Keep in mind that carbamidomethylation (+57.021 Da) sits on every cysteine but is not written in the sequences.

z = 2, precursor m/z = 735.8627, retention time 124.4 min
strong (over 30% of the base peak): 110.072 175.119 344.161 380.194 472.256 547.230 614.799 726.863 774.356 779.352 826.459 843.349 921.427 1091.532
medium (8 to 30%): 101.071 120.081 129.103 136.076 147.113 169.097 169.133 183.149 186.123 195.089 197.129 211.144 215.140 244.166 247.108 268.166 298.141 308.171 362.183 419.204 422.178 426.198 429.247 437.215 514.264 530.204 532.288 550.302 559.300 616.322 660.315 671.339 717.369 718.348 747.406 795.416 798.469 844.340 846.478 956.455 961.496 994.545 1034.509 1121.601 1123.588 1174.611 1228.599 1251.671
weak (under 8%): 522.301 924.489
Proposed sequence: ELHGLFNLPCDR (secure, 99%)
PTMs: only the fixed ones | Molecular formula: C64H99N19O19S | Calculated mass: 1469.7085 Da | Share of listed intensity explained: 55% | Bonds covered: 9 of 11 | Protein: Ufm1-specific protease 2 (UFSP2, Q5ZIF3) | Position in protein: 220-231 | Order not fixed by the main ion series: P9-D11
Peak identities:
1091.532: y9
614.799: y10++
110.072: immonium H
921.427: y7
547.230: y4
726.863: parent-H2O++
472.256: internal FNLP
380.194: b3
175.119: y1
774.356: y6
1034.509: y8
362.183: b3-H2O
437.215: b4
419.204: b4-H2O
120.081: immonium F
550.302: b5
211.144: internal LP
660.315: y5
195.089: internal HG
183.149: internal LP-CO
215.140: a2
671.339: y11++
308.171: internal LHG
532.288: b5-H2O
530.204: y4-NH3
1228.599: y10
522.301: a5
924.489: b8

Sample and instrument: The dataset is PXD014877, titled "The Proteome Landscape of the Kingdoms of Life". Conditions of this sample: organism: Gallus gallus; fraction: high-pH fraction 7. Protein digestion was performed with trypsin. Spectra from Q Exactive, fragmentation method HCD.